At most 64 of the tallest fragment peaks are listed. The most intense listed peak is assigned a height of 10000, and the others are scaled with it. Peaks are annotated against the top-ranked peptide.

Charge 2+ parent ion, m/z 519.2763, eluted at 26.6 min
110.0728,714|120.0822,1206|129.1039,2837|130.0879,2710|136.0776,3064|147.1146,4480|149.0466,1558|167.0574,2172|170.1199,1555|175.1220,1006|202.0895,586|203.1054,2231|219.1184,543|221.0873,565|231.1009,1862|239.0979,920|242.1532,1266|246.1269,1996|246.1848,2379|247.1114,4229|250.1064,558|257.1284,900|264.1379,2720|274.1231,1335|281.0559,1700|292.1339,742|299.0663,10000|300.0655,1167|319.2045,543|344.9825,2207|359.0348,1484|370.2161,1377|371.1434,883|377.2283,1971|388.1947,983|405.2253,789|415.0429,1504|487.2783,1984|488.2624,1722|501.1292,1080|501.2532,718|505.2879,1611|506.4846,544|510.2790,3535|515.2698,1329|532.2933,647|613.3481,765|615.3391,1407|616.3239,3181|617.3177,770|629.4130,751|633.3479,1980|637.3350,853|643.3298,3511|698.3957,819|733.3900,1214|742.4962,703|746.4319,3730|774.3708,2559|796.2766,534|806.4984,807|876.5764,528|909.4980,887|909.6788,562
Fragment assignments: 147.1146 [y1] | 746.4319 [y6] | 510.2790 [p-H2O²⁺] | 643.3298 [b5-H2O] | 616.3239 [y5-NH3] | 136.0776 [immonium Y] | 129.1039 [y1-H2O] | 264.1379 [a2] | 130.0879 [y1-NH3] | 774.3708 [b6-H2O] | 246.1848 [y2] | 487.2783 [y4-H2O] | 633.3479 [y5] | 377.2283 [y3] | 488.2624 [y4-NH3] | 505.2879 [y4] | 370.2161 [internal-LQQ] | 274.1231 [b2-H2O] | 515.2698 [b4-H2O] | 242.1532 [internal-LQ] | 388.1947 [b3-NH3] | 257.1284 [internal-QQ] | 909.4980 [y7] | 292.1339 [b2] | 501.2532 [internal-LQQM]
Rank 1: QYLQQMVK
Posterior probability: 99%
Mods: none
Monoisotopic mass: 1036.5376 Da
Precursor error: +0.5 ppm
Backbone bonds with an ion: 7 of 7
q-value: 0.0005
Source protein: Nucleosome assembly protein NAP-1 (Nap1, Q24150)
Precursor neutral mass: 1036.538 Da

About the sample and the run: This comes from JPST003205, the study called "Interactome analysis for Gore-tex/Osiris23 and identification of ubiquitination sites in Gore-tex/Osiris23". The material is from Drosophila melanogaster. The sample: strain: Schneider 2 (S2) cells; material: cultured cells; medium: Sf-900II serum-free medium. The proteins had been digested by trypsin.